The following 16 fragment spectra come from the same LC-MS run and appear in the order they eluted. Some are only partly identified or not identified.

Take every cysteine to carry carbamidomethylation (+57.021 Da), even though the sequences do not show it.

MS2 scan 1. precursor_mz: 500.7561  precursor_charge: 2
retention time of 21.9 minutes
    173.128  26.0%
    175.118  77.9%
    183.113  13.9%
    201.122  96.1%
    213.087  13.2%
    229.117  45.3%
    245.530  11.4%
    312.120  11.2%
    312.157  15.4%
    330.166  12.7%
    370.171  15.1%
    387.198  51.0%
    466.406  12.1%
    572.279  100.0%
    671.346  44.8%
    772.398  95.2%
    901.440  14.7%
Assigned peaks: 175.118 [y1], 387.198 [y3], 572.279 [y5], 671.346 [y6], 772.398 [y7], 901.440 [y8], 229.117 [b2], 330.166 [b3], 370.171 [y3-NH3], 312.157 [b3-H2O], 201.122 [a2], 213.087 [int. PD]
Assignment: VETVGQPDR - 99%
Share of listed intensity explained: 89%
Source protein: Cytokine receptor-like factor 3 (CRLF3, Q8IUI8)
Residues: 321-329
Species: Homo sapiens

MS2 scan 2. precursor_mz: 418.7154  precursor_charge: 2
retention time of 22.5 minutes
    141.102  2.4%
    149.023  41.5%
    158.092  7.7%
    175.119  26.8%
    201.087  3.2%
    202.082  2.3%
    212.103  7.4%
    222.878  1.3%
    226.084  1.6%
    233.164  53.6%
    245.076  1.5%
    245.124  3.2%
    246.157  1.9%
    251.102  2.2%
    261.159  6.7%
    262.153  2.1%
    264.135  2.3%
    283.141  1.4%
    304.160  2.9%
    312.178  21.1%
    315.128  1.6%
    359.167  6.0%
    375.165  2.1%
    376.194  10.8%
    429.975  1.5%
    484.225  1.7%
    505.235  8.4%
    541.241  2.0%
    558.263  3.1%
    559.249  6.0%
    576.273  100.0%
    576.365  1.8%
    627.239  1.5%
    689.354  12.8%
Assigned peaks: 175.119 [y1], 262.153 [y2], 376.194 [y3], 505.235 [y4], 576.273 [y5], 689.354 [y6], 261.159 [b2], 158.092 [y1-NH3], 245.124 [y2-NH3], 359.167 [y3-NH3], 559.249 [y5-NH3], 233.164 [a2], 201.087 [int. AE], 202.082 [int. NS], 315.128 [int. AEN]
Assignment: FIAENSR - 99%
Share of listed intensity explained: 71%
Source protein: Queuosine 5'-phosphate N-glycosylase/hydrolase (QNG1, Q5T6V5)
Residues: 13-19
Species: Homo sapiens

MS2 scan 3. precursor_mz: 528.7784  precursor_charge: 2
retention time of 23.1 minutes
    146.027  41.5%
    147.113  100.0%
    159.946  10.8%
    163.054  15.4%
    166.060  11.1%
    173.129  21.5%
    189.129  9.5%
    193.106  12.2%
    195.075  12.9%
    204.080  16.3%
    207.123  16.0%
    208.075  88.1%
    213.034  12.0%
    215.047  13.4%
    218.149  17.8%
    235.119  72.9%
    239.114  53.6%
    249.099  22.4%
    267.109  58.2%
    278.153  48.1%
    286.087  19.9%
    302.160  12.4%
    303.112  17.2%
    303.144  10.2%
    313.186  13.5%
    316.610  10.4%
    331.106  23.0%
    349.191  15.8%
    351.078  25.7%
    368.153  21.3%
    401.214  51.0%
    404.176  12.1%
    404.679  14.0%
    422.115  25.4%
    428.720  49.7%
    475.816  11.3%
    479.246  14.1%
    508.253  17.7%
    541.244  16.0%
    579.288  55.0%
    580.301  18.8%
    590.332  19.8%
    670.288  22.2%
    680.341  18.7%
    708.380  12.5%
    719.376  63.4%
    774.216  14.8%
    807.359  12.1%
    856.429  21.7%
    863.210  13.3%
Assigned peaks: 147.113 [y1], 278.153 [y2], 349.191 [y3], 590.332 [y5], 719.376 [y6], 856.429 [y7], 428.720 [y7^2], 479.246 [y8^2], 580.301 [b5], 173.129 [a2], 313.186 [int. LQA], 508.253 [int. HELQ]
Assignment: VTHELQAMK - 99%
Share of listed intensity explained: 31%
Source protein: 26S proteasome regulatory subunit 6A (PSMC3, P17980)
Residues: 62-70
Species: Homo sapiens

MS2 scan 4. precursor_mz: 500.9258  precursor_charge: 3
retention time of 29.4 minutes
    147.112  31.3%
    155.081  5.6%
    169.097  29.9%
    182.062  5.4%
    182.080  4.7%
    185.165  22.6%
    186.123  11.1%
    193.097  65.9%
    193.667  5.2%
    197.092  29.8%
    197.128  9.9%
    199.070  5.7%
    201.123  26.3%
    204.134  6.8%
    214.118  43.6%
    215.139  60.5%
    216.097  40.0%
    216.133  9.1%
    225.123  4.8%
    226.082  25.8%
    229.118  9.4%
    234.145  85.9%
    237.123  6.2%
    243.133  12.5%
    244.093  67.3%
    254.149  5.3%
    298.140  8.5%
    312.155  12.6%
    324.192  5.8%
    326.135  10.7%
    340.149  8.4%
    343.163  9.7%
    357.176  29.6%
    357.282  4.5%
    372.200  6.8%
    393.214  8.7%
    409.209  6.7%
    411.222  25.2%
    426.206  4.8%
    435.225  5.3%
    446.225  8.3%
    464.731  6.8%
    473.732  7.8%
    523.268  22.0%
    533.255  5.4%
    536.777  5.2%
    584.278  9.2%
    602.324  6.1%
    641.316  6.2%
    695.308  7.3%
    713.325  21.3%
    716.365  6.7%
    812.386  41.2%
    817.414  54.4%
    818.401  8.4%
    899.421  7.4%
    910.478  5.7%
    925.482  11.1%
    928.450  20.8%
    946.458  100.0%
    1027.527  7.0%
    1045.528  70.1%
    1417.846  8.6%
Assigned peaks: 147.112 [y1], 234.145 [y2], 446.225 [y4], 602.324 [y5], 716.365 [y6], 817.414 [y7], 409.209 [y7^2], 946.458 [y8], 473.732 [y8^2], 1045.528 [y9], 523.268 [y9^2], 214.118 [b2], 343.163 [b3], 216.133 [y2-H2O], 928.450 [y8-H2O], 464.731 [y8-H2O^2], 197.092 [b2-NH3], 326.135 [b3-NH3], 186.123 [a2], 201.123 [int. VE-CO], 215.139 [int. EI-CO], 216.097 [int. TN], 225.123 [int. EI-H2O], 226.082 [int. NE-H2O], 229.118 [int. VE], 243.133 [int. EI], 244.093 [int. NE], 357.176 [int. NEI], 372.200 [int. TNR]
Assignment: VNEIVETNRPDSK - 99%
Share of listed intensity explained: 67%
Source protein: 26S proteasome non-ATPase regulatory subunit 6 (PSMD6, Q15008)
Residues: 350-362
Species: Homo sapiens

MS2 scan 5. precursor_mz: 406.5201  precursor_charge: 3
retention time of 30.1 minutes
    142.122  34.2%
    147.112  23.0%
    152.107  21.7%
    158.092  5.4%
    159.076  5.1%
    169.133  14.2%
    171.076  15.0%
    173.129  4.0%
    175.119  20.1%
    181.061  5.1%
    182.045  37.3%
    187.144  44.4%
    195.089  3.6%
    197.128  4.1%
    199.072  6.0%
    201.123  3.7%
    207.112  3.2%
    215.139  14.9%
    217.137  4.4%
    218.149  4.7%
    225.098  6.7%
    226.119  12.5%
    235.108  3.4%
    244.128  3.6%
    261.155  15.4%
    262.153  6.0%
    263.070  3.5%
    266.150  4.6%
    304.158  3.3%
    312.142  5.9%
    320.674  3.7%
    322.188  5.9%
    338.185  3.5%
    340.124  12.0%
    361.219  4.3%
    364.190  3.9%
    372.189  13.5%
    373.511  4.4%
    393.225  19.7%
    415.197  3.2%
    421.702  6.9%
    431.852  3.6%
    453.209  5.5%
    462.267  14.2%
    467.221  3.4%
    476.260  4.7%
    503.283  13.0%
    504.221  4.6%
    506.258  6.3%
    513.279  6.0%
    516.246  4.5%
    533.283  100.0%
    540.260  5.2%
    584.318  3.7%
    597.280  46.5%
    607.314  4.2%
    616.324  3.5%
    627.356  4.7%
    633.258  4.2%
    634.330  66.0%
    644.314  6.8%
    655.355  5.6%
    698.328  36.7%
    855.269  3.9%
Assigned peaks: 147.112 [y1], 261.155 [y2], 503.283 [y4], 320.674 [y5^2], 364.190 [y6^2], 421.702 [y7^2], 263.070 [b2], 244.128 [y2-NH3], 372.189 [y3-H2O], 199.072 [b2-CH4SO]
Assignment: DM[+15.9949]LDSHLENK - 90%
Share of listed intensity explained: 12%
Source protein: NIF3-like protein 1 (NIF3L1, Q9GZT8)
Residues: 352-361
Species: Homo sapiens

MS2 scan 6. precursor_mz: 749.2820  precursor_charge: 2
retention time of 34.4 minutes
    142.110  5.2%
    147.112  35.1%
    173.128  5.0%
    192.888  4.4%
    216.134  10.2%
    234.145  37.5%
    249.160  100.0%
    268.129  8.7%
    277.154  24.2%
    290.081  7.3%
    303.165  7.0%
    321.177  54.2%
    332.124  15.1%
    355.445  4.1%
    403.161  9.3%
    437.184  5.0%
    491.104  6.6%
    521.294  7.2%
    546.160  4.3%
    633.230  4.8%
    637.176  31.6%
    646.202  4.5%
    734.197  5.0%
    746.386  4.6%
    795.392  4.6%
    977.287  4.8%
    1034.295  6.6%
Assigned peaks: none
Assignment: unassigned

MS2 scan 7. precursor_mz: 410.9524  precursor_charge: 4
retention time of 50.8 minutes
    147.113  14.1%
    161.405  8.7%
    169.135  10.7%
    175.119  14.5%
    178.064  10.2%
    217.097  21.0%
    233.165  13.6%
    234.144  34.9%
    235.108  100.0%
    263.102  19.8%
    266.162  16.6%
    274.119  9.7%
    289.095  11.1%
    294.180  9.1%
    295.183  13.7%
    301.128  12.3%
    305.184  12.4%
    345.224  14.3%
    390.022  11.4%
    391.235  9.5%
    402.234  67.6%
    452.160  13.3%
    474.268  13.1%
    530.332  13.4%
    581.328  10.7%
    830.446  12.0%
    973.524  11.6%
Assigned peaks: 147.113 [y1], 234.144 [y2], 305.184 [y3], 402.234 [y4], 530.332 [y5], 830.446 [y7], 263.102 [b2], 235.108 [a2], 266.162 [int. HK], 274.119 [int. LC], 289.095 [int. CQ], 301.128 [int. YH], 452.160 [int. CQY]
Assignment: FDFLCQYHKPASK - 99%
Share of listed intensity explained: 66%
Source protein: Obg-like ATPase 1 (OLA1, Q9NTK5)
Residues: 71-83
Species: Homo sapiens

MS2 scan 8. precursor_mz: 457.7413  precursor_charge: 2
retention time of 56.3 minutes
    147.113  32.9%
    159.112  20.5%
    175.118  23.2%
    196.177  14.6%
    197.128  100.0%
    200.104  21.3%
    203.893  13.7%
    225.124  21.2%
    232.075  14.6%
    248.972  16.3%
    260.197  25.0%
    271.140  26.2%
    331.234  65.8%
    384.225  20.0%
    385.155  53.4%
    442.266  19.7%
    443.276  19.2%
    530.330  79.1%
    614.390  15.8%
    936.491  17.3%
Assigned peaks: 147.113 [y1], 260.197 [y2], 331.234 [y3], 530.330 [y5], 225.124 [b2], 385.155 [b3], 442.266 [y4-NH3], 197.128 [a2], 200.104 [int. AQ], 232.075 [int. CA], 271.140 [int. AQA], 384.225 [int. AQAL]
Assignment: [-17.0265]-QLCAQALK - 99%
Share of listed intensity explained: 77%
Source protein: Mitochondrial enolase superfamily member 1 (ENOSF1, Q7L5Y1)
Residues: 206-213
Species: Homo sapiens

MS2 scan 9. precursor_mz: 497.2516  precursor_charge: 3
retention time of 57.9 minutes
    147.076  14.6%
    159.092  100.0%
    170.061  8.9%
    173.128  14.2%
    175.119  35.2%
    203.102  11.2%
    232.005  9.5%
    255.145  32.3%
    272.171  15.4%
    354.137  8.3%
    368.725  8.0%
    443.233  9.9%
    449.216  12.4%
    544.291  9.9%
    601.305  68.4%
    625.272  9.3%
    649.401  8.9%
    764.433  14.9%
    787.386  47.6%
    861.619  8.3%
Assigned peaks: 175.119 [y1], 272.171 [y2], 443.233 [y4], 601.305 [y6], 787.386 [y7], 255.145 [y2-NH3], 147.076 [a2], 159.092 [imm. W]
Assignment: SSGSALTVWGTGNPR - 90%
Share of listed intensity explained: 72%
Source protein: GDP-L-fucose synthase (GFUS, Q13630)
Residues: 200-214
Species: Homo sapiens

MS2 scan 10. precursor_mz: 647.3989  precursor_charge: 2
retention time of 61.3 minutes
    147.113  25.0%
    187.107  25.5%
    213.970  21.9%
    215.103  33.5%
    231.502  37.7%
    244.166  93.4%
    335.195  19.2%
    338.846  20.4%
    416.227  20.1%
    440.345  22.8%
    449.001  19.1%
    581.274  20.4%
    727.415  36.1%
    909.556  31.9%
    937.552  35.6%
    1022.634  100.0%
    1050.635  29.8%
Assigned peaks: 147.113 [y1], 244.166 [y2], 727.415 [b7], 937.552 [b9], 1050.635 [b10], 909.556 [a9], 1022.634 [a10]
Assignment: RLADLTGPIIPK - 90%
Share of listed intensity explained: 59%
Source protein: Tropomodulin-1 (TMOD1, P28289)
Residues: 343-354
Species: Homo sapiens

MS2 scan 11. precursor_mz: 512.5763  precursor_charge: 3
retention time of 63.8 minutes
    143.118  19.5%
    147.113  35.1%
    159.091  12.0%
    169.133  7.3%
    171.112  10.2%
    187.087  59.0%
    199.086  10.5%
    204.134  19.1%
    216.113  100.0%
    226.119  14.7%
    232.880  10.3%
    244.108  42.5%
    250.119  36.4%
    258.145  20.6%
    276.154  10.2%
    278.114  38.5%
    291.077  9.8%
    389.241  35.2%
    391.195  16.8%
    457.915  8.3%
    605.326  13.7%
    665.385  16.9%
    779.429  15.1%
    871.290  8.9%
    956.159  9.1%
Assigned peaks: none
Assignment: no reliable match

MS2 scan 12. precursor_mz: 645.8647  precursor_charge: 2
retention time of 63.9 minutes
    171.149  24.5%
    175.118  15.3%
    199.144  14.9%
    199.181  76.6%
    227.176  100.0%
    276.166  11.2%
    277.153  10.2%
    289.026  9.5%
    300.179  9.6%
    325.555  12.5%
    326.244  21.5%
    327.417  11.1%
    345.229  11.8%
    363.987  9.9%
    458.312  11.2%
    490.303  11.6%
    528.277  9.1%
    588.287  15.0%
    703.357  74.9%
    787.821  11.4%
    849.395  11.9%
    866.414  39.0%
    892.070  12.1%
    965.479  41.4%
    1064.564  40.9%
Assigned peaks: 175.118 [y1], 276.166 [y2], 965.479 [y7], 1064.564 [y8], 227.176 [b2], 326.244 [b3], 199.181 [a2]
Assignment: LLVHQRMHTR - 90%
Share of listed intensity explained: 50%
Source protein: Zinc finger protein 268 (ZNF268, Q14587)
Residues: 851-860
Species: Homo sapiens

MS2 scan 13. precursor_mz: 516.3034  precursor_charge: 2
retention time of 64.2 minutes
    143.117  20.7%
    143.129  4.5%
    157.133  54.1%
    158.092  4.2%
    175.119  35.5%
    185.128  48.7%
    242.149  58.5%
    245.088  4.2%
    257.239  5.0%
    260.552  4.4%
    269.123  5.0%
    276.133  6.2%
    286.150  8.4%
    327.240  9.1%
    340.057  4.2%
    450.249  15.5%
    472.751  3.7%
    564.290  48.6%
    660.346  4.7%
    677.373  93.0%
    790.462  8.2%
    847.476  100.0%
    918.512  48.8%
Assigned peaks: 175.119 [y1], 450.249 [y3], 564.290 [y4], 677.373 [y5], 790.462 [y6], 847.476 [y7], 918.512 [y8], 185.128 [b2], 242.149 [b3], 158.092 [y1-NH3], 286.150 [y2-NH3], 660.346 [y5-NH3], 157.133 [a2], 276.133 [int. FQ]
Assignment: LAGIINFQR - 90%
Share of listed intensity explained: 90%

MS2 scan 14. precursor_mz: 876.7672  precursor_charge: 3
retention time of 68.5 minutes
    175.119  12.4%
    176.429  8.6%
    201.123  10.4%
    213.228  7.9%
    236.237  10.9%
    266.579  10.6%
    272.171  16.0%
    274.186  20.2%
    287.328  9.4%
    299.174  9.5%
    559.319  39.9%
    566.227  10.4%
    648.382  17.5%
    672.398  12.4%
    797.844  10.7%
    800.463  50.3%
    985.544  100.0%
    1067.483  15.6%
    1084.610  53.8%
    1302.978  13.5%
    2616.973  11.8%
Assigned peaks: 175.119 [y1], 274.186 [y2], 559.319 [y5], 672.398 [y6], 800.463 [y8], 985.544 [y10], 1084.610 [y11], 648.382 [b6], 299.174 [int. GQI]
Assignment: VGQILHPEECM[+15.9949]YAVGQGALGVEVR - 90%
Share of listed intensity explained: 70%
Source protein: Porphobilinogen deaminase (HMBS, P08397)
Residues: 202-225
Species: Homo sapiens

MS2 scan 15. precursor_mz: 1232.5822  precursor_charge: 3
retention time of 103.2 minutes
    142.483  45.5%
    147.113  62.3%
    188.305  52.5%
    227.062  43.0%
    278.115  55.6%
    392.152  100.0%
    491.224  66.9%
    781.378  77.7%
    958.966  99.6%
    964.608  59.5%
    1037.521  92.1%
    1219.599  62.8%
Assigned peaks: 147.113 [y1], 781.378 [y7], 958.966 [y18^2], 278.115 [b2], 392.152 [b3], 491.224 [b4]
Assignment: NYNVPYEPDSVVMAEAPPGVETDLIDVGFTDDVK - 60%; else none of these - 40%

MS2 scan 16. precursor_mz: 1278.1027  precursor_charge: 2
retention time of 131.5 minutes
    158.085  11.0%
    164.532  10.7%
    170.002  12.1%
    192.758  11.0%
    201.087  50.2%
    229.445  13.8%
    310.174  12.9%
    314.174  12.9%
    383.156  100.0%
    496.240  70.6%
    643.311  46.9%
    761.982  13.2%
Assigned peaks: 310.174 [y2], 383.156 [b4], 496.240 [b5], 643.311 [b6], 201.087 [int. AE]
Assignment: [-17.0265]-QAAELFLDTVSTFTSYELMDYK - 60%; else none of these - 40%

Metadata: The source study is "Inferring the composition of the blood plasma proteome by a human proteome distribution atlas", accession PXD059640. The biological material was derived from Homo sapiens. For digestion, trypsin was used. Setup: Q Exactive, HCD.